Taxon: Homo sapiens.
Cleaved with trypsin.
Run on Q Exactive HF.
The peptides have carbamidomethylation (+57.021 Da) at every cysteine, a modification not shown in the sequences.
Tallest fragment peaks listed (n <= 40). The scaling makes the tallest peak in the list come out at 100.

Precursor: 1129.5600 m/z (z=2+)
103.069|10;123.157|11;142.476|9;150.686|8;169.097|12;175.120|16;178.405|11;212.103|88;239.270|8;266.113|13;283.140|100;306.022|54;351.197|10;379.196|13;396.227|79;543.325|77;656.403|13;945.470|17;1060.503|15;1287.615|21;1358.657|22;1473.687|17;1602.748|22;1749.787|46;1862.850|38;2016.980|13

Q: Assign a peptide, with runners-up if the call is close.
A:
1. NPAIIFEDANLDECIPATVR	high

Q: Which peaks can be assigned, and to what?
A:
* 169.097 = internal PA
* 175.120 = y_1
* 212.103 = b_2
* 266.113 = b_3-NH3
* 283.140 = b_3
* 379.196 = b_4-NH3
* 396.227 = b_4
* 543.325 = y_5
* 656.403 = y_6
* 945.470 = y_8
* 1060.503 = y_9
* 1287.615 = y_11
* 1358.657 = y_12
* 1473.687 = y_13
* 1602.748 = y_14
* 1749.787 = y_15
* 1862.850 = y_16

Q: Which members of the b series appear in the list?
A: b2, b3 and b4.

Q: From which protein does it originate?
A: 2-aminomuconic semialdehyde dehydrogenase (ALDH8A1, Q9H2A2), residues 258 to 277.

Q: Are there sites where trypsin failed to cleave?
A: Zero.

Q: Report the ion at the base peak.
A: The peak at m/z 283.140 is the ion b_3, which here means the first 3 residues (NPA), charge 1+.